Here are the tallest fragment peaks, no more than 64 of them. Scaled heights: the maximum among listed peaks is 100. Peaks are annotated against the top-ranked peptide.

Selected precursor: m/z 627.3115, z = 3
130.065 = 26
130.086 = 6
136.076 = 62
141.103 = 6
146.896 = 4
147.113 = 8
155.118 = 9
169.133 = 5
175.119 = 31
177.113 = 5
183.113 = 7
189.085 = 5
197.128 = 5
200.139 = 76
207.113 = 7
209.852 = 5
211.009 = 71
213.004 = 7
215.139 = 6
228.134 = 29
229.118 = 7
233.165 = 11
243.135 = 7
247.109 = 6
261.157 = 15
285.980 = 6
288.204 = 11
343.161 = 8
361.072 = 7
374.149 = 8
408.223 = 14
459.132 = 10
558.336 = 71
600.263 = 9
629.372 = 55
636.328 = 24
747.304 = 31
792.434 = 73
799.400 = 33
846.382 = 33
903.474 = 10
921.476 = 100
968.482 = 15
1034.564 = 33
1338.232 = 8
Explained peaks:
175.119 y1+ +R
288.204 y2+ +I
558.336 y5+ +GNV
629.372 y6+ +A
792.434 y7+ +Y
921.476 y8+ +E
1034.564 y9+ +I
228.134 b2+ +NI
343.161 b3+ +D
600.263 b6+ +AGE
747.304 b7+ +M[Oxidation]
903.474 y8-H2O+
200.139 a2+
215.139 int IE-CO
229.118 int ID
243.135 int IE
247.109 int M[Oxidation]V
136.076 Imm-Y
What it could be:
  NIDAGEM[Oxidation]VIEYAGNVIR - very strong
Molecular formula: C80H130N22O28S; Calculated mass: 1878.9146 Da; Error: -1.0 ppm; Protein's organism: Homo sapiens; Order taken from the database: N1-I2, A4-E6, G13-V15

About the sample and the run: Species: Homo sapiens. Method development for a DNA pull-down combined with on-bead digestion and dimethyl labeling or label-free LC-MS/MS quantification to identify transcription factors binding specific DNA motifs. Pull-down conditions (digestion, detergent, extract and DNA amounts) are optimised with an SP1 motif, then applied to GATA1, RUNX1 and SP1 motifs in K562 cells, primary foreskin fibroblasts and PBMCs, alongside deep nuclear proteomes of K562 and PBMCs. Recorded for this sample: method: label-free. The enzyme used for digestion was trypsin. MS/MS fragmentation: HCD.